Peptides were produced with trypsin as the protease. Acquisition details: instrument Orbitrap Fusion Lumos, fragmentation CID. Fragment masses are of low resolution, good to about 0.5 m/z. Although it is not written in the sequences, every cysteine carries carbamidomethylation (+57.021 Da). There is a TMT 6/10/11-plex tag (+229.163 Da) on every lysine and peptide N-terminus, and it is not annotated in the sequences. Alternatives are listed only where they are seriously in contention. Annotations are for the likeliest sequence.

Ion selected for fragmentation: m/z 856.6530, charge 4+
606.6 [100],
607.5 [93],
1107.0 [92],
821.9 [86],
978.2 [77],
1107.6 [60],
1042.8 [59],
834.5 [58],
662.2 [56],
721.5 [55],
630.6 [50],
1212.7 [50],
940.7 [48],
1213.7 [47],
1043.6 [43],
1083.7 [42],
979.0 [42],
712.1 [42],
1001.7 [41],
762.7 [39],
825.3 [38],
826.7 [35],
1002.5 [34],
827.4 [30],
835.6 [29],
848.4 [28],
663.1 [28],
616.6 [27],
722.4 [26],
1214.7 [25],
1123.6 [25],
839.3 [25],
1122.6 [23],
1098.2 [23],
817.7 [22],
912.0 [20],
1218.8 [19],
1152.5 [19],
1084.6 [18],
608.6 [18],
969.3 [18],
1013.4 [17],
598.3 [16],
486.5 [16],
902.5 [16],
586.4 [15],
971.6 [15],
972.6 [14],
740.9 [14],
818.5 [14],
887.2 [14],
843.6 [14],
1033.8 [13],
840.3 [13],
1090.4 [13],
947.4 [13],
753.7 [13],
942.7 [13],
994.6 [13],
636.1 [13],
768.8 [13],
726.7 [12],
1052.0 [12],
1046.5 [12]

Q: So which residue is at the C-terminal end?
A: Arginine, i.e. R.

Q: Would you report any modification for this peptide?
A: No, there is none to report.

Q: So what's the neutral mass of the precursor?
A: 3422.583 Da. Working: subtract the proton mass 1.00728 from the m/z, then multiply by 4.

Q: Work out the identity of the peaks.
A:
- 721.5: y6
- 971.6: y8
- 486.5: y8^2+
- 1212.7: y11
- 843.6: y15^2+
- 887.2: y16^2+
- 1001.7: y18^2+
- 586.4: b4
- 994.6: b7
- 1122.6: b8
- 630.6: b9^2+
- 712.1: b10^2+
- 826.7: b12^2+
- 978.2: b15^2+
- 1042.8: b16^2+
- 1107.0: b17^2+
- 834.5: y7 or b6
- 722.4: y6 isotope
- 1213.7: y11 isotope

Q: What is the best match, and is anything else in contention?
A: GIGETFCQHYTQSTDEQPGSHIDFAVNR
Chance of being right: 0.99

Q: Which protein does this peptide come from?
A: Retinoblastoma-like protein 1 (RBL1, P28749), residues 433 to 460.